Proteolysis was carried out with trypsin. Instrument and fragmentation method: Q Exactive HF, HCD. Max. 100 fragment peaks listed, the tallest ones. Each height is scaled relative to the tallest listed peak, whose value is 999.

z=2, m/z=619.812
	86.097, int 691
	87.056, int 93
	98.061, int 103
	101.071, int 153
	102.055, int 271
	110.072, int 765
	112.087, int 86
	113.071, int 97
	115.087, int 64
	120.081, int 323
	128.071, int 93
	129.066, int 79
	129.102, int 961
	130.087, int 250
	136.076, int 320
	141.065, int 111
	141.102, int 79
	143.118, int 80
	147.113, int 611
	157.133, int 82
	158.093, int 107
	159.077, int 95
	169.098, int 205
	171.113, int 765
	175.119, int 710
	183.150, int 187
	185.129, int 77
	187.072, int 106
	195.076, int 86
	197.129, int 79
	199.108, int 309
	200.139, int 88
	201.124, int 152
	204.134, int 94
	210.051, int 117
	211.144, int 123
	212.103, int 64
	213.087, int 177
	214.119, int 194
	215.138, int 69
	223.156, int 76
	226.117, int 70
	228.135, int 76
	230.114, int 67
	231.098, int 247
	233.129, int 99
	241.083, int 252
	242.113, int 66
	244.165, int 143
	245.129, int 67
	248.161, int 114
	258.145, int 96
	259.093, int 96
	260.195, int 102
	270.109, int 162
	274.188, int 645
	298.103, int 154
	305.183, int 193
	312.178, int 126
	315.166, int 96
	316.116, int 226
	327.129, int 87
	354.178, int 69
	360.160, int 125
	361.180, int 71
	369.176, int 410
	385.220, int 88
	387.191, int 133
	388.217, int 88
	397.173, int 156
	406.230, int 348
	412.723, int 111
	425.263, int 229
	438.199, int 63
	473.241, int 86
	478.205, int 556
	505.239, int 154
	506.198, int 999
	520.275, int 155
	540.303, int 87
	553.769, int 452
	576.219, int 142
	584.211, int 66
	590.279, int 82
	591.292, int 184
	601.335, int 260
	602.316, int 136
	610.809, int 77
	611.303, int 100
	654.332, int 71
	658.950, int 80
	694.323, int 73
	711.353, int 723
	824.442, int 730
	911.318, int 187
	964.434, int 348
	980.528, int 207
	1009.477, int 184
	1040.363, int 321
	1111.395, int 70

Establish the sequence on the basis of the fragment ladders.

Precursor (2+) at m/z 619.812: neutral mass 1237.609 Da.

From a start of water plus a proton (19.018), the y ions read from the C-terminal end:
y1 175.119: +156.101 = R
y2 312.178: +137.059 = H
y3 425.263: +113.085 = L/I
y5 654.332: +229.069 = a mass that would fit D + N
y6 711.353: +57.021 = G
y7 824.442: +113.089 = L/I
y? 980.528: +156.086 = a mass that would fit R, or G + V
What remains between the final y ion and the whole peptide (MH+)? 258.09 = a gap consistent with E + E

Starting from a proton (1.007), the b series reads from the N-terminus:
b2 259.093: +258.086 = a gap consistent with E + E
b3 316.116: +57.023 = G

b 316.116 plus y 824.442 differs from the neutral mass plus two protons by 99.07 = V

Together the steps give [258.086]GVLG[229.069]LHR, with each open stretch written as its mass. Leu and Ile weigh the same, so both are written L.

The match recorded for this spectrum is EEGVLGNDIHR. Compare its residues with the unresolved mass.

EE accounts for the 258.086 gap (calc. 258.085).
ND accounts for the 229.069 gap (calc. 229.070).
The peptide's calculated mass is 1237.605 Da.

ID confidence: very high, 99%
Peak annotations: 86.097 (imm L/I); 87.056 (imm N); 102.055 (a1); 110.072 (imm H); 112.087 (imm R-NH3); 158.093 (y1-NH3); 175.119 (y1); 231.098 (a2); 241.083 (b2-H2O); 259.093 (b2); 298.103 (b3-H2O); 312.178 (y2); 316.116 (b3); 397.173 (b4-H2O); 412.723 (y7++); 425.263 (y3); 610.809 (parent-H2O++); 611.303 (parent-NH3++); 654.332 (y5); 694.323 (y6-NH3); 711.353 (y6); 824.442 (y7); 980.528 (y9)